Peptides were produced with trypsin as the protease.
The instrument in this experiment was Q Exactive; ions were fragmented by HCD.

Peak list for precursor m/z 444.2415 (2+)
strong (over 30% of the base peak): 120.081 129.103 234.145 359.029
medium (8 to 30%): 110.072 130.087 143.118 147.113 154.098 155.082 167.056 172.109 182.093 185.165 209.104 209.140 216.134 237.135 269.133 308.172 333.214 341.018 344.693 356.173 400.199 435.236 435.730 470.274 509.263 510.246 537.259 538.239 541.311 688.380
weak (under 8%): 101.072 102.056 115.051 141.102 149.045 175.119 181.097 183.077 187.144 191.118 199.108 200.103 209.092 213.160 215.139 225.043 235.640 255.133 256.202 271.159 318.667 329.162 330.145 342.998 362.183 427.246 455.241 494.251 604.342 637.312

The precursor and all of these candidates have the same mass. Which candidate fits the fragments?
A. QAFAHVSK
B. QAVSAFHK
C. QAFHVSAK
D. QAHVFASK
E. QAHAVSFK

Candidate A. The b and y ion matches total 10 for A, 4 for B, 6 for C, 5 for D and 4 for E.

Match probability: 0.99
Peak identities:
  120.081 immonium F
  129.103 y1-H2O
  234.145 y2
  110.072 immonium H
  147.113 y1
  130.087 y1-NH3
  435.236 precursor-H2O^2
  537.259 b5-H2O
  333.214 y3
  435.730 precursor-NH3^2
  269.133 b5-H2O^2
  237.135 internal HV
  470.274 y4
  356.173 internal FAH
  172.109 a2
  538.239 b5-NH3
  400.199 b4-H2O
  182.093 b2-H2O
  541.311 y5
  688.380 y6
  209.104 internal AH
  308.172 internal AHV
  216.134 y2-H2O
  344.693 y6^2
  209.140 internal HV-CO
  101.072 a1
  330.145 b3-NH3
  455.241 internal FAHV
  183.077 b2-NH3
  200.103 b2
  362.183 b7-H2O^2
  271.159 y5^2
  235.640 y4^2
  637.312 b6-NH3
  329.162 b3-H2O
  318.667 b6-H2O^2